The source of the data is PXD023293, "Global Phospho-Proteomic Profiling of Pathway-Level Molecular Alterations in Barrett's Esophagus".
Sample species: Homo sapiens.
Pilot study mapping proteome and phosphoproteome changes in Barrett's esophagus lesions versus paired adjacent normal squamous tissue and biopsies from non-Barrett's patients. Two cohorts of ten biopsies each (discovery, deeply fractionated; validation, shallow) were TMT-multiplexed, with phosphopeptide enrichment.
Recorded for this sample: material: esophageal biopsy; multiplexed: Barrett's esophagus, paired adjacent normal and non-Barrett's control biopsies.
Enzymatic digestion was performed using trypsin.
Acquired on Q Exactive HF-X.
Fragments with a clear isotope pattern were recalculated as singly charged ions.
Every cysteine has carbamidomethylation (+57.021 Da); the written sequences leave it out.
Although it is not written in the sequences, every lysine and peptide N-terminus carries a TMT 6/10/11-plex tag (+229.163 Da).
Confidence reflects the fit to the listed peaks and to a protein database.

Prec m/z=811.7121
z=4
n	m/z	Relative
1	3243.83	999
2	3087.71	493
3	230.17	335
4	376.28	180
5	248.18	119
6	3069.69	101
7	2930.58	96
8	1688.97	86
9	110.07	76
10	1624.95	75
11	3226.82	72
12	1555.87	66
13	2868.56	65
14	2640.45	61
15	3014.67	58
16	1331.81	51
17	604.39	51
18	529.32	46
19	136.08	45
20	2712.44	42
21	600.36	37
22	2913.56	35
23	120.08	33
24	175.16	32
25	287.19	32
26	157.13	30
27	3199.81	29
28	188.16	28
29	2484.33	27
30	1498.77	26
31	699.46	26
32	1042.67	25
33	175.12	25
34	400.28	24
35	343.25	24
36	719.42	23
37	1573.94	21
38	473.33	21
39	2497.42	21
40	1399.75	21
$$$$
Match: GLEAFGGLKLEDTYTNKDLDK (secure)
Elemental formula: C135[13C]16H243N29[15N]4O44
Calculated monoisotopic mass: 3242.8210 Da
Matched intensity: 59%
Bonds covered: 11 of 20
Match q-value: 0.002
Organism: Homo sapiens
Observed mass: 3242.819 Da
Residues the ladder does not order: G6-K9, L10-E11, T13-K17, L19-D20
Identified fragments: 3243.83 -> prec, 230.17 -> whole tag, 376.28 -> y1, 1688.97 -> b12, 1555.87 -> y9, 2868.56 -> b20, 2640.45 -> b18, 1331.81 -> b9, 604.39 -> y3, 529.32 -> b3, 136.08 -> Y immonium, 600.36 -> b4, 120.08 -> F immonium, 287.19 -> b1, 400.28 -> b2, 719.42 -> y4, 1573.94 -> b11, 2497.42 -> y16